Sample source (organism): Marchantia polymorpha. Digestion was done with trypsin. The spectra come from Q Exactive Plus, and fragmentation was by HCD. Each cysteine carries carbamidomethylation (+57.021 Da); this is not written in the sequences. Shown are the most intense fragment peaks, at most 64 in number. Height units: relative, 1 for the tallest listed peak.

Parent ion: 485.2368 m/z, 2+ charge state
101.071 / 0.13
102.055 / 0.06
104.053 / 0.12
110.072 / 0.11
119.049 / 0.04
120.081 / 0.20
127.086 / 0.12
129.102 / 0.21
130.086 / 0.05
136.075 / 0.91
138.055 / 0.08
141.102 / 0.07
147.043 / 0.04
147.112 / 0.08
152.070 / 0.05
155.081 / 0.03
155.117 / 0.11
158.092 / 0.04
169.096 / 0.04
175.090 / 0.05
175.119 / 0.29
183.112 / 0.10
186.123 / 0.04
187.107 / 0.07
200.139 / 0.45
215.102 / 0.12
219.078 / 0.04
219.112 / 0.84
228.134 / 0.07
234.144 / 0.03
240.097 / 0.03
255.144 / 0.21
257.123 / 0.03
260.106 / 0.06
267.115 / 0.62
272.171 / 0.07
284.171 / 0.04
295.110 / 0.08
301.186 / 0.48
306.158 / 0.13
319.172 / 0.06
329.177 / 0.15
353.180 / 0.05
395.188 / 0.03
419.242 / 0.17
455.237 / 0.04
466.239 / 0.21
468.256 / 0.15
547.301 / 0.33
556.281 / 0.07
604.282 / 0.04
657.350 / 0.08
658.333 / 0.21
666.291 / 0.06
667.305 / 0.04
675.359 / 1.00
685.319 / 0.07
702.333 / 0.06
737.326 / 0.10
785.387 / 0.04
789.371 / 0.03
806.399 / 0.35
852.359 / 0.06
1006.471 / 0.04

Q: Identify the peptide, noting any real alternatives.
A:
#1 YMQQLMR - confident, 99%

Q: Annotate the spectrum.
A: 101.071 is immonium Q | 104.053 is immonium M | 136.075 is immonium Y | 158.092 is y1-NH3 | 175.119 is y1 | 257.123 is int. QQ | 260.106 is int. MQ | 267.115 is a2 | 295.110 is b2 | 306.158 is y2 | 395.188 is y6-NH3++ | 419.242 is y3 | 547.301 is y4 | 658.333 is y5-NH3 | 675.359 is y5 | 789.371 is y6-NH3 | 806.399 is y6
Looks chimeric with: NIAM(+15.99)GYVETGNHK [z=3] - 147.112 is y1 | 228.134 is b2 | 284.171 is y2 | 455.237 is y4 | 556.281 is y5 | 666.291 is b6 | 685.319 is y6